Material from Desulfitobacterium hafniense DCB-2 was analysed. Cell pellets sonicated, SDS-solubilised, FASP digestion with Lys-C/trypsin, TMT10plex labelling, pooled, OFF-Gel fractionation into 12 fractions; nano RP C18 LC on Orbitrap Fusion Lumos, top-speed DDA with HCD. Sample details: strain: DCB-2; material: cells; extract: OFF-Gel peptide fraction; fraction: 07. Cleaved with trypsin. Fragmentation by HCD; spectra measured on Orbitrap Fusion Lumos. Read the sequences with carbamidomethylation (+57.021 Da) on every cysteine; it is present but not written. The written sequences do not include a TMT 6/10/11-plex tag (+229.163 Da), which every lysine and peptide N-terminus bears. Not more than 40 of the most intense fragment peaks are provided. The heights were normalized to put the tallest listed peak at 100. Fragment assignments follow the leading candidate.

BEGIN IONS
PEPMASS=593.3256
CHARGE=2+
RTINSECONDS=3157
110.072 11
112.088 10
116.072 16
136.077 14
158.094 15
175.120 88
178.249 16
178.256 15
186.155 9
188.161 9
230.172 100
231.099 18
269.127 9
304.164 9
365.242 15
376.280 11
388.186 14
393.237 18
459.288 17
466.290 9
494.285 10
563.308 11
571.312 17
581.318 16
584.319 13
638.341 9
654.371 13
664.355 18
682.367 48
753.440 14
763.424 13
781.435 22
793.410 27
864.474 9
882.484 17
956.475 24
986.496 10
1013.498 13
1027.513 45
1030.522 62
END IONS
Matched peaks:
| m/z | ion |
|---|---|
| 175.120 | y1 |
| 304.164 | y2 |
| 793.410 | y7 |
| 393.237 | b1 |
| 494.285 | b2 |
| 581.318 | b3 |
| 682.367 | b4 |
| 781.435 | b5 |
| 882.484 | b6 |
| 158.094 | y1-NH3 |
| 388.186 | y3-NH3 |
| 563.308 | b3-H2O |
| 664.355 | b4-H2O |
| 763.424 | b5-H2O |
| 864.474 | b6-H2O |
| 365.242 | a1 |
| 466.290 | a2 |
| 654.371 | a4 |
| 753.440 | a5 |
| 584.319 | precursor-H2O^2 |
| 231.099 | internal-TE |
| 112.088 | R-NH3 immonium |
| 136.077 | Y immonium |
| 230.172 | intact tag |
Call: YTSTVTER
How sure: 0.99
PTMs: only the fixed ones
Elemental formula: C48[13C]4H85N12[15N]O18
Calculated mass: 1184.6240 Da
Precursor mass error: +10.7 ppm
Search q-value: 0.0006
Protein: DUF4428 domain-containing protein (Dhaf_2432, B8FU46)
Position in protein: 133-140
Taxon: Desulfitobacterium hafniense
Stretches of unproven order: none